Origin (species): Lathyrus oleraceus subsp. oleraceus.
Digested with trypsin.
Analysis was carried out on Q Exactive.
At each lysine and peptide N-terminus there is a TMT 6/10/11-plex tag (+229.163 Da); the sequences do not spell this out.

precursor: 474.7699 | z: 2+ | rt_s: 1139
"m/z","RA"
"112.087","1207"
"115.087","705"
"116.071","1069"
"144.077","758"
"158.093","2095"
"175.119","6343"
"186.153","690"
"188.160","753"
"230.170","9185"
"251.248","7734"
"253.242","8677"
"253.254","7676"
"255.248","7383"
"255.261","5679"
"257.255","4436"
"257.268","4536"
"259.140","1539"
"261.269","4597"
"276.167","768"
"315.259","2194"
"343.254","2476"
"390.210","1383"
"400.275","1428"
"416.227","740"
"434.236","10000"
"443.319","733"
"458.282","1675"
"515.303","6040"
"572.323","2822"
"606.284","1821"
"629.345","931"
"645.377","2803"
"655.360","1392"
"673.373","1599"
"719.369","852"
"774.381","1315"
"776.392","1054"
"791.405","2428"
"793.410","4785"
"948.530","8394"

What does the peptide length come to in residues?
Peptide length = 7 residues.

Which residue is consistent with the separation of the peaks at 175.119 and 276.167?
The gap equals 101.048 and corresponds to threonine (T), which has a residue mass of 101.048.

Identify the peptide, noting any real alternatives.
LGDGTTR
P(correct): 0.99

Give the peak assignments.
434.236 -> y4 | 230.170 -> cleaved tag | 948.530 -> prec | 175.119 -> y1 | 515.303 -> b3 | 572.323 -> b4 | 645.377 -> a5 | 343.254 -> b1 | 315.259 -> a1 | 158.093 -> y1-17 | 606.284 -> y6 | 673.373 -> b5 | 259.140 -> y2-17 | 400.275 -> b2 | 655.360 -> b5-18 | 112.087 -> immonium R-17 | 276.167 -> y2 | 416.227 -> y4-18

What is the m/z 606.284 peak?
The ion at m/z 606.284 is y6, corresponding to the last 6 residues (GDGTTR), charge 1+.